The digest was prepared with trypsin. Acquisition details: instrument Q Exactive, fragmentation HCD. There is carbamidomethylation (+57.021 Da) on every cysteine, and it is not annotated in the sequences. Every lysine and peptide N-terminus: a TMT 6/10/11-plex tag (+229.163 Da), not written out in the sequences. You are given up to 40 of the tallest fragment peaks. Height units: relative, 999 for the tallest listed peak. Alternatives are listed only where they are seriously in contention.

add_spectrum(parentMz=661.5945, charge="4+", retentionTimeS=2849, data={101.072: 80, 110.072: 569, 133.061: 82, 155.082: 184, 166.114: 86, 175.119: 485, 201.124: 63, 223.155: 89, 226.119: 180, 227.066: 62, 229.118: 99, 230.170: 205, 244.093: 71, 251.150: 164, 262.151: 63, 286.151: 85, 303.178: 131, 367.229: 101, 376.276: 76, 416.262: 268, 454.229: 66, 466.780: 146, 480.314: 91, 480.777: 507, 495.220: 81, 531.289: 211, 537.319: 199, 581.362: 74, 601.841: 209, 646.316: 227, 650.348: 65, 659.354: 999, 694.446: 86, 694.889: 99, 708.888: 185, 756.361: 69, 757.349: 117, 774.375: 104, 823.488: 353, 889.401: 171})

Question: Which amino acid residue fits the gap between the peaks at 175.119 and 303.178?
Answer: That is a gap of 128.059, so it matches glutamine (Q) (residue mass 128.059).

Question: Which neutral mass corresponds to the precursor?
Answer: The expression (m/z − 1.00728) × 4 evaluates to 2642.349 Da.

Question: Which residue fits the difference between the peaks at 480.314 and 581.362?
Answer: They sit 101.048 apart, and that matches threonine (T) (residue mass 101.048).

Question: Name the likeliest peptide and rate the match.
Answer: HITLEHLEDVPGALDQDDLQR
Confidence: 99%

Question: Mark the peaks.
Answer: 101.072 Q immonium | 110.072 H immonium | 155.082 int PG | 175.119 y1+ | 201.124 int LD-CO | 223.155 int HL-CO | 226.119 int PGA | 229.118 int LD | 230.170 cleaved tag | 244.093 int DQ | 251.150 int HL | 286.151 y2-NH3+ | 303.178 y2+ | 367.229 b1+ | 416.262 y3+ | 454.229 int PGALD | 480.314 b2+ | 480.777 b6++ | 495.220 int HLED | 531.289 y4+ | 537.319 b7++ | 581.362 b3+ | 601.841 b8++ | 646.316 y5+ | 650.348 b9-H2O++ | 659.354 b9++ | 694.446 b4+ | 708.888 b10++ | 756.361 y6-H2O+ | 757.349 y6-NH3+ | 774.375 y6+ | 823.488 b5+ | 889.401 y7+